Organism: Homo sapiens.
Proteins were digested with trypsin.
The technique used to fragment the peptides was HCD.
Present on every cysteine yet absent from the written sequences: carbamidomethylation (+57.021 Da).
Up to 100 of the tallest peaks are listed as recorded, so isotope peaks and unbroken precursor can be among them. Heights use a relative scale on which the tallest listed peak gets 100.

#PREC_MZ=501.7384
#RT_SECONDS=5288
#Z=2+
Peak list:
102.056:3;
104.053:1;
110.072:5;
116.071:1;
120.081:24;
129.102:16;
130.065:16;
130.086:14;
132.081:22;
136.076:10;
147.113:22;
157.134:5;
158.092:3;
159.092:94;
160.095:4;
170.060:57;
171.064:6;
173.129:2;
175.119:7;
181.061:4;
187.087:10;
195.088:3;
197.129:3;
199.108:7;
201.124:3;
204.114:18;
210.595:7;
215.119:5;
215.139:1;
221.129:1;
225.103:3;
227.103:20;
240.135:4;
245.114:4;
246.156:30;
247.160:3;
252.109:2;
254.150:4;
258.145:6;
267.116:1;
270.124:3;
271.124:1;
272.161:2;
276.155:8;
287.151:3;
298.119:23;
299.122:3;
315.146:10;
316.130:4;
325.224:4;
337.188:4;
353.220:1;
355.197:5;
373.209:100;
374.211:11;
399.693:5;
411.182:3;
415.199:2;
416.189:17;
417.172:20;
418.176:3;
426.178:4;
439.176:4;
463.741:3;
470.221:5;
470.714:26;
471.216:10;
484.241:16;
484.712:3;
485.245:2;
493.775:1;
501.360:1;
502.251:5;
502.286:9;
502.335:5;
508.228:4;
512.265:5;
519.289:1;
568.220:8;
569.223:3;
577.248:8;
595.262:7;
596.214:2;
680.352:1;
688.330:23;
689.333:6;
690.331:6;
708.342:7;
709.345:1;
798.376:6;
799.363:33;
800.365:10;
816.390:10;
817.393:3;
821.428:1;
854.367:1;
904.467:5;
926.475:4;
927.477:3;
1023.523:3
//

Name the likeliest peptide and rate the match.
WQWEPEK
Reliability: very high, 99%

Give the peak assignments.
Imm-E 102.06, y_1-18 129.10, y_1-17 130.09, y_1 147.11, Imm-W 159.09, Imm-W isotope 160.10, int. EP-28 199.11, int. EP 227.10, y_2-18 258.15, y_2 276.16, a_2 287.15, b_2-17 298.12, b_2-17 isotope 299.12, b_2 315.15, int. WE 316.13, y_3-18 355.20, y_3 373.21, y_3 isotope 374.21, y_6-18(2+) 399.69, y_4-18 484.24, y_4-18 isotope 485.25, y_5 688.33, y_5 isotope 689.33, y_6-18 798.38, y_6-17 799.36, y_6-17 isotope 800.37, y_6 816.39, y_6 isotope 817.39

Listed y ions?
y1, y2, y3, y5 and y6.